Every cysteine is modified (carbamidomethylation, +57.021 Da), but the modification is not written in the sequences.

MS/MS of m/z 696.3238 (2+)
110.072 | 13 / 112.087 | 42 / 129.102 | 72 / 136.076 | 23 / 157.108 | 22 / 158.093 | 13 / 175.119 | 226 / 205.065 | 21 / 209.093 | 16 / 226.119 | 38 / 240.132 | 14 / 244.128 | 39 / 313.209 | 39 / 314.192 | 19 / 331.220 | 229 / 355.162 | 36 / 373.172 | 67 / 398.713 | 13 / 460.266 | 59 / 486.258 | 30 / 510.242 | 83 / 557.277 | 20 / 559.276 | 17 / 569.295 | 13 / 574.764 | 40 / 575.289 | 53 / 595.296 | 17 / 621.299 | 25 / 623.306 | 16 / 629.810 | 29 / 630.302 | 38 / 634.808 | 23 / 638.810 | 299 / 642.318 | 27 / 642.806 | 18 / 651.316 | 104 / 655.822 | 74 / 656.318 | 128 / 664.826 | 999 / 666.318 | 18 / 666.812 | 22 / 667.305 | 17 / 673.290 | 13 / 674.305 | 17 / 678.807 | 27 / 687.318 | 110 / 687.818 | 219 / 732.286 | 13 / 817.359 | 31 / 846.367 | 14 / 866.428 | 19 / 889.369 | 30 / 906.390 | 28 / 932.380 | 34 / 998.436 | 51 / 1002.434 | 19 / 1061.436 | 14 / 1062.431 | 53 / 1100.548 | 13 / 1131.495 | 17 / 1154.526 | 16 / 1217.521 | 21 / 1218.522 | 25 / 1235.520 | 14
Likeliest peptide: DKEISEDDERR (firm, 99%)
Modified residues: none
Formula: C54H90N18O25
Calculated monoisotopic mass: 1390.6325 Da
Explained intensity: 50%
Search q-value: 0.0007
Protein: Ribosome-recycling factor (frr, Q2SWZ5)
Precursor neutral mass: 1390.633 Da
Order not shown by the fragments: S5-D7
Peak identities: 175.12 is y1+ +R; 331.22 is y2+ +R; 460.27 is y3+ +E; 575.29 is y4+ +D; 906.39 is y7+ +SED; 510.24 is y8++ +I; 574.76 is y9++ +E; 638.81 is y10++ +K; 244.13 is b2+ +DK; 373.17 is b3+ +E; 486.26 is b4+ +I; 817.36 is b7+ +SED; 932.38 is b8+ +D; 1061.44 is b9+ +E; 1217.52 is b10+ +R; 157.11 is y1-H2O+; 158.09 is y1-NH3+; 313.21 is y2-H2O+; 314.19 is y2-NH3+; 557.28 is y4-H2O+; 673.29 is y5-NH3+; 889.37 is y7-NH3+; 1131.50 is y9-NH3+; 629.81 is y10-H2O++; 630.30 is y10-NH3++; 226.12 is b2-H2O+; 355.16 is b3-H2O+; 687.32 is parent-H2O++; 687.82 is parent-NH3++; 112.09 is imm(R-NH3); 1218.52 is b10+ M+1

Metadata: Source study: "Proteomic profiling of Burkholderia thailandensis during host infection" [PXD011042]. Species listed for the study: Homo sapiens and Burkholderia thailandensis. Sample details: extract: total lysate (input); fraction: gel band 9. The peptides result from digestion with trypsin. Tandem mass spectra were obtained on Q Exactive.